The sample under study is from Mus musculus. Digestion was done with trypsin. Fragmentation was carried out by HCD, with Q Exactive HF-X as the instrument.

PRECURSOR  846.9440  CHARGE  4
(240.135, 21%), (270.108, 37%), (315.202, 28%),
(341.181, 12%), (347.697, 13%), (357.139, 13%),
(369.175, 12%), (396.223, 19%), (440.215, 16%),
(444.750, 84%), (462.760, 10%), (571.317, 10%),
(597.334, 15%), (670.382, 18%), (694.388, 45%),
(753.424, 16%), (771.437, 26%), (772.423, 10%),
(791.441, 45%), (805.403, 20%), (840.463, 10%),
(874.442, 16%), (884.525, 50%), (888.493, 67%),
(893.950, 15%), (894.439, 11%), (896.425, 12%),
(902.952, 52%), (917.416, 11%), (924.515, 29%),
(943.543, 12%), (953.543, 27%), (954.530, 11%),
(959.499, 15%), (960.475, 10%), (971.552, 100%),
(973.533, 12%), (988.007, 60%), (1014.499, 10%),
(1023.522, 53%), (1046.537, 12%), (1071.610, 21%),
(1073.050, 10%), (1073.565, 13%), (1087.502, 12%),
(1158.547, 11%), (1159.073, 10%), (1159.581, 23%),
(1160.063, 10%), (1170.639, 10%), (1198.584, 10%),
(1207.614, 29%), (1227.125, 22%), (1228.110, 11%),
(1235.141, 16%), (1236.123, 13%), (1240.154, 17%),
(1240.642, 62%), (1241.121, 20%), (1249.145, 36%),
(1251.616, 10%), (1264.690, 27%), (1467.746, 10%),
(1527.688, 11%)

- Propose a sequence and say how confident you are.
  SVRLDVTLSPGDVAGIGWERTEGTPPPPGQPAK
Probability correct: 0.99
Next best: none

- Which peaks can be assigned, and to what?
  315.20 = y(3) | 597.33 = y(6) | 694.39 = y(7) | 347.70 = y(7)++ | 791.44 = y(8) | 396.22 = y(8)++ | 888.49 = y(9) | 444.75 = y(9)++ | 874.44 = y(16)++ | 902.95 = y(17)++ | 959.50 = y(18)++ | 988.01 = y(19)++ | 1023.52 = y(20)++ | 1073.05 = y(21)++ | 1159.07 = y(23)++ | 1207.61 = y(24)++ | 805.40 = y(24)+++ | 571.32 = b(5) | 670.38 = b(6) | 771.44 = b(7) | 884.53 = b(8) | 971.55 = b(9) | 1240.64 = b(12) | 1249.15 = b(24)++ | 893.95 = y(17)-H2O++ | 894.44 = y(17)-NH3++ | 1198.58 = y(24)-H2O++ | 753.42 = b(7)-H2O | 953.54 = b(9)-H2O | 954.53 = b(9)-NH3 | 1046.54 = b(20)-NH3++ | 270.11 = int PGD | 357.14 = int SPGD | 369.18 = int PGDV | 440.22 = int PGDVA | 1159.58 = y(23)++ isotope

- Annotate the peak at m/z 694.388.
  What appears at m/z 694.388 is y(7), namely the last 7 residues (PPGQPAK), charge 1+.

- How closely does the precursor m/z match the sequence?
  m/z (calc) = 846.9441; error = -0.1 ppm.